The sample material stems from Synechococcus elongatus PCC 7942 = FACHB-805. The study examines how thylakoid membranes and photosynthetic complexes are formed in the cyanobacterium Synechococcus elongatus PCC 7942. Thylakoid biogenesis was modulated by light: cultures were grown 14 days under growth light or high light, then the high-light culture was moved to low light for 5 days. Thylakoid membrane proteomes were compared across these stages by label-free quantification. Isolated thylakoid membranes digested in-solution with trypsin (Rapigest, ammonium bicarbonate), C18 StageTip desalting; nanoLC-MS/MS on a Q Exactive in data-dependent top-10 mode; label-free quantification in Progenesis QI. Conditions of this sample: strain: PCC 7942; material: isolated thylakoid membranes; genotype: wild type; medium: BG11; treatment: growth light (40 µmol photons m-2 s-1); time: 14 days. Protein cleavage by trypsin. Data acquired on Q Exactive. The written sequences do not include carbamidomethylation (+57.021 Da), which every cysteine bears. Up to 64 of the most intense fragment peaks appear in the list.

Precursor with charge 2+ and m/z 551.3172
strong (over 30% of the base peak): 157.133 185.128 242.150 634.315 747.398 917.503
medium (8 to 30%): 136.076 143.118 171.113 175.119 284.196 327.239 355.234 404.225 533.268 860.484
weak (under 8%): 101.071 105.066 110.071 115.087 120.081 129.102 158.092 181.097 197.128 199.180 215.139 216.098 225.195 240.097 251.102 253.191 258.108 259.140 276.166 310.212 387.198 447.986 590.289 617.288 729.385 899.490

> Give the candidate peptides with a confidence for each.
ALGLLTEQTR [high]

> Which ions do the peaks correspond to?
imm(Q) (101.071); int LG-CO (143.118); a2 (157.133); y1-NH3 (158.092); int LG (171.113); y1 (175.119); b2 (185.128); int LT-H2O (197.128); int LT (215.139); int EQ-H2O (240.097); b3 (242.150); int EQ (258.108); y2-NH3 (259.140); y2 (276.166); int LGL (284.196); a4 (327.239); b4 (355.234); y3-NH3 (387.198); y3 (404.225); y4 (533.268); y5-NH3 (617.288); y5 (634.315); y6-H2O (729.385); y6 (747.398); y7 (860.484); y8-H2O (899.490); y8 (917.503)

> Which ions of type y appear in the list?
y1, y2, y3, y4, y5, y6, y7 and y8.